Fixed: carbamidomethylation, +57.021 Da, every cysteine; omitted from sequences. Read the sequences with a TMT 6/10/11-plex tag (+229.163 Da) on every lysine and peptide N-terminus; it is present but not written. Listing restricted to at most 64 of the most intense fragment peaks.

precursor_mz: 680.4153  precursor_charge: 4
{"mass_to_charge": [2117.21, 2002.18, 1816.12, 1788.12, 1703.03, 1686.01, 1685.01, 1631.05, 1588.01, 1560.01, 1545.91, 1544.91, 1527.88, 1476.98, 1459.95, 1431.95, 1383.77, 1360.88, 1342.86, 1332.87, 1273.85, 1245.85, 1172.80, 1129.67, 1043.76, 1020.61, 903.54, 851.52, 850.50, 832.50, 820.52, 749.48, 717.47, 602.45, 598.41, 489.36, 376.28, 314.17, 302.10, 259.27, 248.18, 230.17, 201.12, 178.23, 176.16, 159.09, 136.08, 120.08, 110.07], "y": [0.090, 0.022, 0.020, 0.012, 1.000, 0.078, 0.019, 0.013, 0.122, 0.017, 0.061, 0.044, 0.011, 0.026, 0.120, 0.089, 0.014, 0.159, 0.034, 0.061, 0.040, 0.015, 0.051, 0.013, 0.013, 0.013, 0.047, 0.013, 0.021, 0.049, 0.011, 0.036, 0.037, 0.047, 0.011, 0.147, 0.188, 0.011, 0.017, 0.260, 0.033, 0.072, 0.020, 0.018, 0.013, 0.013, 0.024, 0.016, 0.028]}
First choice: KKVETSVQDIADDLIK
Conf.: high
Calculated mass: 2717.6350 Da
Precursor mass error: -1.1 ppm
Share of listed intensity explained: 76%
Backbone bonds with an ion: 13 of 15
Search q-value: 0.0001
Taxon: Bacillus subtilis
Neutral mass: 2717.632 Da
Residues the ladder does not order: K1-V3
Peak identities: whole tag at 230.17, internal ADD at 302.10, y1 at 376.28, y2 at 489.36, y3 at 602.45, y4 at 717.47, y5 at 832.50, y6 at 903.54, b3 at 1043.76, b4 at 1172.80, a5 at 1245.85, b5 at 1273.85, b6-H2O at 1342.86, b6 at 1360.88, a7 at 1431.95, b7 at 1459.95, a8 at 1560.01, b8 at 1588.01, b9-H2O at 1685.01, b9-NH3 at 1686.01, b9 at 1703.03, a10 at 1788.12, b10 at 1816.12, b12 at 2002.18, b13 at 2117.21

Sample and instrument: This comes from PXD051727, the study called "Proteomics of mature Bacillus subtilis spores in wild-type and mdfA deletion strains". The specimen is from Bacillus subtilis PY79. Sample details: strain: PY79; material: mature spores; extract: high pH reversed-phase peptide fraction; fraction: 5. Peptides were generated by digestion with trypsin. Source instrument: Orbitrap Fusion.